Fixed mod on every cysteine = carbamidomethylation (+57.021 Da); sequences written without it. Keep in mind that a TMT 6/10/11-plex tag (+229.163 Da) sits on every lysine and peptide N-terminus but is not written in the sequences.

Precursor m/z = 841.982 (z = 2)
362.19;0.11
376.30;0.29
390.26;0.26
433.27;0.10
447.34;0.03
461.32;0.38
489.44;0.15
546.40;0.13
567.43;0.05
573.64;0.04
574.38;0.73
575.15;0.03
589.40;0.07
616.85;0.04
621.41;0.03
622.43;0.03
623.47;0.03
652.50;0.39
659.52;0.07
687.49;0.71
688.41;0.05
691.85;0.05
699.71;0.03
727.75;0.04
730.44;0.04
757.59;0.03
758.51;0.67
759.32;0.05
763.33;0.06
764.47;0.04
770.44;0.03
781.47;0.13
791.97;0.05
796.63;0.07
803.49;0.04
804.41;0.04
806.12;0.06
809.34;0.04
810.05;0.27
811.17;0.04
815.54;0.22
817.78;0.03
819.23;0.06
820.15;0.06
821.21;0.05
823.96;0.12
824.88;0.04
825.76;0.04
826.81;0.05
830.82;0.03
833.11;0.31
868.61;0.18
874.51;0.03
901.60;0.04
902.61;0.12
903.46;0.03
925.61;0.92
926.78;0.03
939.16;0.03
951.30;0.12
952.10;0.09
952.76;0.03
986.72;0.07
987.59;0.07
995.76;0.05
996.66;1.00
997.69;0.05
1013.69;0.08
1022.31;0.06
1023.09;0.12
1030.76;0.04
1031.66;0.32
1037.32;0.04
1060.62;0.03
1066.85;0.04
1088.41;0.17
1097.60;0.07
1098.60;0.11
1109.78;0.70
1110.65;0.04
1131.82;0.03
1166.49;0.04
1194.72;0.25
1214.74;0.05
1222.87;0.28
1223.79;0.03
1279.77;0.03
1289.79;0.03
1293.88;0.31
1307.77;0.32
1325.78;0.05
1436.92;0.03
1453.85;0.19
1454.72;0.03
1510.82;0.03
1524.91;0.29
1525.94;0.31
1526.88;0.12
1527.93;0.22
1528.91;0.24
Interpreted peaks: 376.30: y1; 489.44: y2; 652.50: y3; 781.47: y4; 868.61: y5; 925.61: y6; 996.66: y7; 1109.78: y8; 1222.87: y9; 1293.88: y10; 390.26: b1; 461.32: b2; 574.38: b3; 687.49: b4; 758.51: b5; 815.54: b6; 902.61: b7; 1031.66: b8; 1194.72: b9; 1307.77: b10; 1013.69: b8-H2O; 1289.79: b10-H2O; 362.19: a1; 433.27: a2; 546.40: a3; 659.52: a4; 1279.77: a10; 833.11: precursor-H2O++; 688.41: b4 isotope; 759.32: b5 isotope; 903.46: b7 isotope; 926.78: y6 isotope; 997.69: y7 isotope; 1110.65: y8 isotope; 1223.79: y9 isotope
Rank 1: CALLAGSEYLK
Conf.: confident, 99%
Mods: only the fixed ones
Formula: C70[13C]8H129N15[15N]2O21S
Share of listed intensity explained: 67%
Bond coverage: 10 of 10
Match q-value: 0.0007
From protein: Eukaryotic translation initiation factor 3 subunit D (EIF3D, O15371)
Residues: 438-448
Species: Homo sapiens
Cleavage: one end was not made by the enzyme

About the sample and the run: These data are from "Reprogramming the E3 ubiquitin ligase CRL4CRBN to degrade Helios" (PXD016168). Source species: Homo sapiens. Sample conditions: run type: fraction series; strain: Jurkat; material: cells; health: T-cell acute lymphoblastic leukemia cell line; time: 4 hours; tmt channels: vehicle (DMSO) x3, ALV1 1 µM, ALV2 1 µM; fraction: 16. The proteins had been digested by trypsin. Run on Orbitrap Fusion Lumos, fragmented with CID. MS2 resolution: low (0.5 m/z tolerance).